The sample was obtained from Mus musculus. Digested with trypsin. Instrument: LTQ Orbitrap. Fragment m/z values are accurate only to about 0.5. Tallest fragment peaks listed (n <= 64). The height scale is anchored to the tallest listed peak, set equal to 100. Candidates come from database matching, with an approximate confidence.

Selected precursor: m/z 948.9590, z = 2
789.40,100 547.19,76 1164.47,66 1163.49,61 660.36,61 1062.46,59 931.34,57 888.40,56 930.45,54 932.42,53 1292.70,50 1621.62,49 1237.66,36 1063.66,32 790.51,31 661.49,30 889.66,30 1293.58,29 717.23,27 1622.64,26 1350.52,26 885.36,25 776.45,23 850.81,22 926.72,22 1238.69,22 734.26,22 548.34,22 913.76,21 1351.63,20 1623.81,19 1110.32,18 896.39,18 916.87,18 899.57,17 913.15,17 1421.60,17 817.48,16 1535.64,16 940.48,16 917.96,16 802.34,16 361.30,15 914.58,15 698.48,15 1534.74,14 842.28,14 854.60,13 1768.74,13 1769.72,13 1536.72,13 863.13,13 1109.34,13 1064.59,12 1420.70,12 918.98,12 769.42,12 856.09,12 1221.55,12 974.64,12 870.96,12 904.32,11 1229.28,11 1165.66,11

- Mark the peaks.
  y3 361.30, y5 547.19, y6 660.36, y7 789.40, y8 888.40, y9 1062.46, y10 1163.49, y11 1292.70, y12 1420.70, y13 1534.74, y14 1621.62, y15 1768.74, b6 734.26, b10 1237.66, b11 1350.52, b6-NH3 717.23, b7-H2O 817.48, y5 13C 548.34, y6 13C 661.49, y7 13C 790.51, y9 13C 1063.66, b10 13C 1238.69, y11 13C 1293.58, b11 13C 1351.63, y14 13C 1622.64, y15 13C 1769.72

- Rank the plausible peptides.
  KFSNQETC(+71.04)VEIGESVR, 90%

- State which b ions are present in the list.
  b6, b10 and b11.

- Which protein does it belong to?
  Ribose-phosphate pyrophosphokinase 1 (Prps1, Q9D7G0), residues 34 to 49; number of other genes with the same peptide: 2.